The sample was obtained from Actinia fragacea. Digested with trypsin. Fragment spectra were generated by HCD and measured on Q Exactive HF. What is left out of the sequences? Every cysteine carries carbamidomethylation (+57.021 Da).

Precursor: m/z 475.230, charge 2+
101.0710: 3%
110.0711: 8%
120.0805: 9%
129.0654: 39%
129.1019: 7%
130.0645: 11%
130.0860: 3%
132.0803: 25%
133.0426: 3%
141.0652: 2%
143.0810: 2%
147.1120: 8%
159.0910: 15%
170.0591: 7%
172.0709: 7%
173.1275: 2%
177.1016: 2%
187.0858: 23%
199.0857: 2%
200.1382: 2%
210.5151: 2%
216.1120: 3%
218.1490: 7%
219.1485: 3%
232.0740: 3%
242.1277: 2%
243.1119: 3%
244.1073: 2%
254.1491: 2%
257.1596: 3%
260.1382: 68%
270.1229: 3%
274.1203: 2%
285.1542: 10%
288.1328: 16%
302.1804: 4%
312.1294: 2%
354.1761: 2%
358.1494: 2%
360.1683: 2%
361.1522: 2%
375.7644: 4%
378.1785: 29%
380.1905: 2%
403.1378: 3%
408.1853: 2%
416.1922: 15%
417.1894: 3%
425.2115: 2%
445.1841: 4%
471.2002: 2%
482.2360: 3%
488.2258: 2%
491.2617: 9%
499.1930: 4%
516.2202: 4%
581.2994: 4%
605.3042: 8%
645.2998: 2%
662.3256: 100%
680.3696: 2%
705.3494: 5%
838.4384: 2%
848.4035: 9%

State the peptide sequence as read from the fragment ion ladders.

The precursor ion at m/z 475.230 carries charge 2+, so its neutral mass is 948.445 Da.

In the y series, reading runs from the C-terminus and begins at water plus a proton (19.018):
y1 147.1120: +128.0942 = K
y2 218.1490: +71.0370 = A
y3 378.1785: +160.0295 = C(+57.02)
y4 491.2617: +113.0832 = L/I
y5 605.3042: +114.0425 = N
y6 662.3256: +57.0214 = G
y7 848.4035: +186.0779 = W
Subtract the last y ion from the whole peptide (MH+): 101.05 = T

Spectrum assigned to TWGNICAK (calc. 948.449 Da). The steps do not tell L from I, so the letters chosen there are not shown by the ladders.

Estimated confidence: 0.99
Labelled peaks: 147.1120 = y1, 218.1490 = y2, 378.1785 = y3, 491.2617 = y4, 605.3042 = y5, 662.3256 = y6, 848.4035 = y7, 288.1328 = b2, 129.1019 = y1-H2O, 130.0860 = y1-NH3, 200.1382 = y2-H2O, 360.1683 = y3-H2O, 361.1522 = y3-NH3, 645.2998 = y6-NH3, 416.1922 = y7-NH3(2+), 270.1229 = b2-H2O, 260.1382 = a2, 172.0709 = internal GN, 216.1120 = internal WG-CO, 232.0740 = internal CA, 244.1073 = internal WG, 274.1203 = internal IC, 285.1542 = internal GNI, 358.1494 = internal WGN, 445.1841 = internal GNIC, 133.0426 = C(cam) immonium, 159.0910 = W immonium